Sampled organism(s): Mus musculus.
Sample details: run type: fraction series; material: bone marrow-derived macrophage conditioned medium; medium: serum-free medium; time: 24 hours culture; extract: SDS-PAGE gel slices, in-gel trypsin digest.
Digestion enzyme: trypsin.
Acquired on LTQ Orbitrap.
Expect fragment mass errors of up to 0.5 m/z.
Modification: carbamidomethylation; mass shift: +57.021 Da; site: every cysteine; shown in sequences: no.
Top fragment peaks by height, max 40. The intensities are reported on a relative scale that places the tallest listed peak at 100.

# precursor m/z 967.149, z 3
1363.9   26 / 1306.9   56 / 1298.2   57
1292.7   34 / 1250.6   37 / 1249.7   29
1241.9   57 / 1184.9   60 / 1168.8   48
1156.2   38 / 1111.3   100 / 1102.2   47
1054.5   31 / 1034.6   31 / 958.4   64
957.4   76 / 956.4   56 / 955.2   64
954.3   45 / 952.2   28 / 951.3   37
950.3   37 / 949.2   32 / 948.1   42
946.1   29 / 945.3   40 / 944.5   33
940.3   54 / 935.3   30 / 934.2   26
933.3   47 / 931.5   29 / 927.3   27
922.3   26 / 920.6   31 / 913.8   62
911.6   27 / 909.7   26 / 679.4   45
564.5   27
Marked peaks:
  1111.3 y19++ or b20++
  1184.9 y20++
  1306.9 b23++
  1168.8 b21++
  933.3 b17++
  679.4 y5
  1292.7 y10
  1054.5 b19++
  920.6 y7
  1034.6 y8
  931.5 b9-NH3
  564.5 y4
  927.3 y15++
Top hit: GVSCQFGPDVTKAFLEENQLDYIIR (confidence 99%)
Modifications: only the fixed ones
Monoisotopic mass: 2898.4222 Da
Explained intensity: 34%
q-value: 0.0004
Protein: Serine/threonine-protein phosphatase 5 (Ppp5c, Q60676)
Residues: 401-425
Precursor neutral mass: 2898.425 Da